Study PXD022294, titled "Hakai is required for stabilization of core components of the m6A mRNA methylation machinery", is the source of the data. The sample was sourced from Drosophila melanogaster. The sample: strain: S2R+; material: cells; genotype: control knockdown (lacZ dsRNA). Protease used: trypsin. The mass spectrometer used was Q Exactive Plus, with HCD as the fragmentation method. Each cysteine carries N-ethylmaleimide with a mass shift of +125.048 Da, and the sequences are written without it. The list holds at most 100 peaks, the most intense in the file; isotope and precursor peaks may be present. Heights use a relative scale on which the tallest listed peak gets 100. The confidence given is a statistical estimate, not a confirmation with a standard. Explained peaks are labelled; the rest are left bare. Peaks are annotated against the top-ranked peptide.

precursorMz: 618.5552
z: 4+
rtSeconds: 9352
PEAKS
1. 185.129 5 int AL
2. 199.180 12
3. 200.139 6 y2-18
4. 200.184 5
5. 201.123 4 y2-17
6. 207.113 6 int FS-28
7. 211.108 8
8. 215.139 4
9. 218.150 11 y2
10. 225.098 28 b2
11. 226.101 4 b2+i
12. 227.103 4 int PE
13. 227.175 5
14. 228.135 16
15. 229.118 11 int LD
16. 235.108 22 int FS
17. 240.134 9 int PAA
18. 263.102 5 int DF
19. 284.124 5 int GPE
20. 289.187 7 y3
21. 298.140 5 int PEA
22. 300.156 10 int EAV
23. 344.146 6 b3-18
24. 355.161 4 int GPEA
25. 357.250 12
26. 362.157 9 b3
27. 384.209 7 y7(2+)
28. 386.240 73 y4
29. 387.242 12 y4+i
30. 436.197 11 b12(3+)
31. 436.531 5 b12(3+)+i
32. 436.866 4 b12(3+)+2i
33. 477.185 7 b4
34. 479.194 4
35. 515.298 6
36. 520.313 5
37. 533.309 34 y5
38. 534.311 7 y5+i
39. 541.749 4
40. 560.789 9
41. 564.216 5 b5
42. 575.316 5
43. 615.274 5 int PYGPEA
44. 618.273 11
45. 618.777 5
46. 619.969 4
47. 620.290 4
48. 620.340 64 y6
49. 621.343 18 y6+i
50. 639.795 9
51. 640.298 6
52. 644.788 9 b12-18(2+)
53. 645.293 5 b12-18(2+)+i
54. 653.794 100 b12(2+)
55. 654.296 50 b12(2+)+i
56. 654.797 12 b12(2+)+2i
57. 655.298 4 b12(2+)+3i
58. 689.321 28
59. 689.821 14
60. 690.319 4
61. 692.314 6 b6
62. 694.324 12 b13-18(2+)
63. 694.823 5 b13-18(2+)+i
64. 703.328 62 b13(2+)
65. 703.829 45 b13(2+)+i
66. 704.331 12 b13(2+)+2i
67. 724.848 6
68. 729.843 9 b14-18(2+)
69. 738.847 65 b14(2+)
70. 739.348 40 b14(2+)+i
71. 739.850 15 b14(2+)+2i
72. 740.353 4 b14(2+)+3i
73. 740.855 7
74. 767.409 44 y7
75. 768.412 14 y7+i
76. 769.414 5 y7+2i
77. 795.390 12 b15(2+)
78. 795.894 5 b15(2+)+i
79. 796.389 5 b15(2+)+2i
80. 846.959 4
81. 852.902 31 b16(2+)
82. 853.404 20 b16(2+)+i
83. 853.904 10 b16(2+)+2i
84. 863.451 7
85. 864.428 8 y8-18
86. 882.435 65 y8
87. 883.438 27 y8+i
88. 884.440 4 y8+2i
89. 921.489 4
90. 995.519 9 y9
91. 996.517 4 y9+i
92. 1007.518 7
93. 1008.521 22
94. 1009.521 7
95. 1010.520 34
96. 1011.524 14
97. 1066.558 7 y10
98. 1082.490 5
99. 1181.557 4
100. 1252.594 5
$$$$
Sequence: SHHDSKPYGPEAVALDFSFPAAK, secure, 99%
Mods: none | Theoretical neutral mass: 2470.1917 Da | Intensity explained: 79% | Backbone bonds with an ion: 15 of 22 | Species: Drosophila melanogaster